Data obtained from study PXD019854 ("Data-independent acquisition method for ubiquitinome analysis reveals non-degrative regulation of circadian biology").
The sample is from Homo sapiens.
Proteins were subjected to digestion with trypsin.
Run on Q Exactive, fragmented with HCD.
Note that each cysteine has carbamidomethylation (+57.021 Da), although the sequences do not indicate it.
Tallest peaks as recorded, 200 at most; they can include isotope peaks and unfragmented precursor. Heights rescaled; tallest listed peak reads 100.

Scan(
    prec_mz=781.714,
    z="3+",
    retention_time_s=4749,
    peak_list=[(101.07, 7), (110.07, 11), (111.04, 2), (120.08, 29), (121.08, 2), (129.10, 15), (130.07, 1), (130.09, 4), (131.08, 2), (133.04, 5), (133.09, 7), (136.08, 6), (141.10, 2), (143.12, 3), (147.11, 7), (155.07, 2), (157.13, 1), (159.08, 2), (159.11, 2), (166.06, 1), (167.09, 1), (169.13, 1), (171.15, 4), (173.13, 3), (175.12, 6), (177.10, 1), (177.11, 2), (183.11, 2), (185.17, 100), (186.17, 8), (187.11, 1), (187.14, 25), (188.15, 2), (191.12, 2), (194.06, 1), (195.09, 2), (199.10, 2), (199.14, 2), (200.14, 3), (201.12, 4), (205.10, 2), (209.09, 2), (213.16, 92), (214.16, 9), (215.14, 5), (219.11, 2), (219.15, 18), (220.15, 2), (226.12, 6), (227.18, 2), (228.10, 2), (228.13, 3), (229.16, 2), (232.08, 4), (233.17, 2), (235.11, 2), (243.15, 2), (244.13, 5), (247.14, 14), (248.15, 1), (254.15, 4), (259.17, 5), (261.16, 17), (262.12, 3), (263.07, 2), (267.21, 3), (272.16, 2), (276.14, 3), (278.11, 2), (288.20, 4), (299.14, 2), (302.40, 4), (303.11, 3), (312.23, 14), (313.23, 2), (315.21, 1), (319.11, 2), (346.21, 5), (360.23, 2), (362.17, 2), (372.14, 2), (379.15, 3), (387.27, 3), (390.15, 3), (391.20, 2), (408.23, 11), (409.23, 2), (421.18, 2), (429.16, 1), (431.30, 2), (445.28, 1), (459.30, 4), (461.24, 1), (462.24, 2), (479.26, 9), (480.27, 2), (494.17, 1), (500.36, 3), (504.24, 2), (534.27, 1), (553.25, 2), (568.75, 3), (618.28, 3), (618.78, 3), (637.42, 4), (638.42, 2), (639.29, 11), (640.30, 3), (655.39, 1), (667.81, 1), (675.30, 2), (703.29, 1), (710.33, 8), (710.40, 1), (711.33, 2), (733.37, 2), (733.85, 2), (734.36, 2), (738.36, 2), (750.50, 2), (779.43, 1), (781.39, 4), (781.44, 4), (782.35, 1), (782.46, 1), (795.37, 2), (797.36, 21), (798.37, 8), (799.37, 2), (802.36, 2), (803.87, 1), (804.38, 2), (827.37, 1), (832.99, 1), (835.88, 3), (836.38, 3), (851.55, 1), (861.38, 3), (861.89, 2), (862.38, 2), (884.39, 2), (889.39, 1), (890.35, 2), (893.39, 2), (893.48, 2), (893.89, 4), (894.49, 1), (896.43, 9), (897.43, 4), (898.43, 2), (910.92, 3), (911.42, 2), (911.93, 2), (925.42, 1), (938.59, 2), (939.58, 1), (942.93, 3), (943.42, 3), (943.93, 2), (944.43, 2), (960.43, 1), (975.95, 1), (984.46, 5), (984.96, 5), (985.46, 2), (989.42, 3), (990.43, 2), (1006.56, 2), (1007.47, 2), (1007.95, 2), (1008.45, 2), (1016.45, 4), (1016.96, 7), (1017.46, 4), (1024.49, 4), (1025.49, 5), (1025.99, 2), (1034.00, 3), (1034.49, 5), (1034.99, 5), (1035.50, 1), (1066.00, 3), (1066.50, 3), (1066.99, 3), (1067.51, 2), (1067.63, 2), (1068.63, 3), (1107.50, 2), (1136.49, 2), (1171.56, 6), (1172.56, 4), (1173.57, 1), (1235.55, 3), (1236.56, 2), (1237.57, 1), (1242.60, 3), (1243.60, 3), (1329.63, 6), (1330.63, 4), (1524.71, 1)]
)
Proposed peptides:
1) IVVFVDM[+15.9949]GHSAFQVSACAFNK (secure)
Share of listed intensity explained: 73%
Taxon: Homo sapiens
Measured neutral mass: 2342.120 Da
Residues whose order the peaks leave open: I1-V2, M7-G8
Labelled peaks:
mz,ion
101.07,imm Q
110.07,imm H
120.08,imm F
121.08,imm F 13C
129.10,y1-H2O+
130.09,y1-NH3+
131.08,y2++
133.04,imm C(cam)
147.11,y1+
159.08,internal SA
159.11,internal VS-CO
167.09,internal GH-CO
171.15,internal VV-CO
185.17,a2+
186.17,a2+ 13C
187.11,internal VS
191.12,internal AF-CO
195.09,internal GH
199.14,internal VV
200.14,internal QV-CO
213.16,b2+
214.16,b2+ 13C
219.11,internal AF
219.15,internal VF-CO
220.15,internal VF-CO 13C
228.13,internal QV
232.08,internal AC
243.15,y2-H2O+
244.13,y2-NH3+
247.14,internal VF
248.15,internal VF 13C
261.16,y2+
262.12,internal FN
263.07,internal DM[+15.9949]
276.14,internal FQ
303.11,internal ACA
312.23,b3+
313.23,b3+ 13C
319.11,internal SAC
346.21,internal VVF
362.17,internal FVD
379.15,internal CAF
390.15,internal SACA
391.20,y3-NH3+
408.23,y3+
409.23,y3+ 13C
429.16,internal M[+15.9949]GHS
431.30,a4+
445.28,internal VVFV
459.30,b4+
461.24,internal VFVD
462.24,y4-NH3+
479.26,y4+
480.27,y4+ 13C
504.24,y9-NH3++
639.29,y5+
640.30,y5+ 13C
655.39,b6-H2O+
710.33,y6+
711.33,y6+ 13C
733.85,y13++
797.36,y7+
798.37,y7+ 13C
799.37,y7+ 13C2
803.87,y15-CH4SO++
804.38,y15-CH4SO++ 13C
827.37,y15-NH3++
835.88,y15++
836.38,y15++ 13C
884.39,y16-H2O++
893.39,y16++
893.89,y16++ 13C
896.43,y8+
897.43,y8+ 13C
898.43,y8+ 13C2
910.92,y17-CH4SO++
911.42,y17-CH4SO++ 13C
911.93,y17-CH4SO++ 13C2
942.93,y17++
943.42,y17++ 13C
943.93,y17++ 13C2
944.43,y17++ 13C3
984.46,y18-CH4SO++
984.96,y18-CH4SO++ 13C
985.46,y18-CH4SO++ 13C2
1007.47,y9-NH3+
1007.95,y18-NH3++
1008.45,y18-NH3++ 13C
1016.45,y18++
1016.96,y18++ 13C
1017.46,y18++ 13C2
1024.49,y9+
1025.49,y9+ 13C
1034.00,y19-CH4SO++
1034.49,y19-CH4SO++ 13C
1034.99,y19-CH4SO++ 13C2
1035.50,y19-CH4SO++ 13C3
1066.00,y19++
1066.50,y19++ 13C
1066.99,y19++ 13C2
1171.56,y10+
1172.56,y10+ 13C
1173.57,y10+ 13C2
1242.60,y11+
1243.60,y11+ 13C
1329.63,y12+
1330.63,y12+ 13C